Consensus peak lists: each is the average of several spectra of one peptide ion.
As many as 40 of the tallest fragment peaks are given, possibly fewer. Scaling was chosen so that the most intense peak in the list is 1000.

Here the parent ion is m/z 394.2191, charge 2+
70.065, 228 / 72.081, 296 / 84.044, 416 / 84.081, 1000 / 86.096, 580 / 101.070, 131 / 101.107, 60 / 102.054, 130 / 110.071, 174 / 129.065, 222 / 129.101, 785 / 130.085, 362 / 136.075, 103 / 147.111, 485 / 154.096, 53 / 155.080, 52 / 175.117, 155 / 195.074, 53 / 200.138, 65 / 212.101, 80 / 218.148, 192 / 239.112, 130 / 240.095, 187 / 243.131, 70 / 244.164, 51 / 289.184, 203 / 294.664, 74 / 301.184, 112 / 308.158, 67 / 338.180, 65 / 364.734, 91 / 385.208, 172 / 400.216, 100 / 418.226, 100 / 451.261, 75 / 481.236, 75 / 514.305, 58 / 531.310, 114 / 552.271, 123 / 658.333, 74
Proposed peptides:
* QQIEAAK: high
PTMs: none; Molecular formula: C33H58N10O12; Bond coverage: 5 of 6; Protein: Ankyrin repeat and MYND domain-containing protein 2 (Ankmy2, Q3TPE9); Taxon: Mus musculus; Residues the ladder does not order: none
Ion assignments: y1 at 147.11, y2 at 218.15, y3 at 289.18, y4 at 418.23, y5 at 531.31, y1-H2O at 129.10, y1-NH3 at 130.09, y2-H2O at 200.14, y4-H2O at 400.22, b2-H2O at 239.11, b2-NH3 at 240.10, b4-H2O at 481.24, b5-H2O at 552.27, a1 at 101.07, p-H2O^2 at 385.21, immonium E-H2O at 84.04, immonium K-NH3 at 84.08, immonium L/I at 86.10, immonium K at 101.11, immonium E at 102.05

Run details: The specimen is from Mus musculus. Method used for fragmentation: HCD.